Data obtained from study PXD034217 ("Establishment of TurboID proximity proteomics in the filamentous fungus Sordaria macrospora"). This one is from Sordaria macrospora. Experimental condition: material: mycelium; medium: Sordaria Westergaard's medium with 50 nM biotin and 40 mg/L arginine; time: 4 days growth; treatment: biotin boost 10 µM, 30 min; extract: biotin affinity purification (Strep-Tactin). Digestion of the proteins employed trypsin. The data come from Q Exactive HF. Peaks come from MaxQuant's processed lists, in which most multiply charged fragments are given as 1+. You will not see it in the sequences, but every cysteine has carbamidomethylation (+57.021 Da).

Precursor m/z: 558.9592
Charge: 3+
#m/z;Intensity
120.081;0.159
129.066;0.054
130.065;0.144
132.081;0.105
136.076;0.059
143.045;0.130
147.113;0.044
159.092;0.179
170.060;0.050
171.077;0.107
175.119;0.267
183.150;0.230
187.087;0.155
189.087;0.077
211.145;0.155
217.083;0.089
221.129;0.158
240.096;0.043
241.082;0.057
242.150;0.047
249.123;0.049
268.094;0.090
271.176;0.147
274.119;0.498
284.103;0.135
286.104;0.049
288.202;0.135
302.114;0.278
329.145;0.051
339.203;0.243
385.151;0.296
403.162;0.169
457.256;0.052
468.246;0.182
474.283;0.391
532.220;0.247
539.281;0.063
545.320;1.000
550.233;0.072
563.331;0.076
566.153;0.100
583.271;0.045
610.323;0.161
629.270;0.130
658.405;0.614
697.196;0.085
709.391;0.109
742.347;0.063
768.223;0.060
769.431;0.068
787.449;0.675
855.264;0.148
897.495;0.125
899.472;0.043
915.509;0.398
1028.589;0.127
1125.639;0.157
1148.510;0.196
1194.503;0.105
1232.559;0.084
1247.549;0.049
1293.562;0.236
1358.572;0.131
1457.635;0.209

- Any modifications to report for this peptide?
  No modification to report.

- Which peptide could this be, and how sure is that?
  DWTFPLQEIAWLR
Confidence: 0.99

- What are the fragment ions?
  120.08 -> imm(F), 159.09 -> imm(W), 175.12 -> y1, 183.15 -> internal PL-CO, 211.15 -> internal PL, 221.13 -> internal TF-CO, 242.15 -> internal LQ, 249.12 -> internal TF, 271.18 -> y2-NH3, 274.12 -> a2, 284.10 -> b2-H2O, 288.20 -> y2, 302.11 -> b2, 339.20 -> internal PLQ, 385.15 -> b3-H2O, 403.16 -> b3, 457.26 -> y3-NH3, 468.25 -> internal PLQE, 474.28 -> y3, 532.22 -> b4-H2O, 545.32 -> y4, 550.23 -> b4, 563.33 -> y9²⁺, 629.27 -> b5-H2O, 658.41 -> y5, 769.43 -> y6-H2O, 787.45 -> y6, 897.50 -> y7-H2O, 915.51 -> y7, 1028.59 -> y8, 1125.64 -> y9

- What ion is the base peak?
  m/z 545.320 is due to y4, that is, the last 4 residues (AWLR), charge 1+.

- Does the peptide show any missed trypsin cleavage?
  It has none.

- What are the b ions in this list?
  b2, b3 and b4.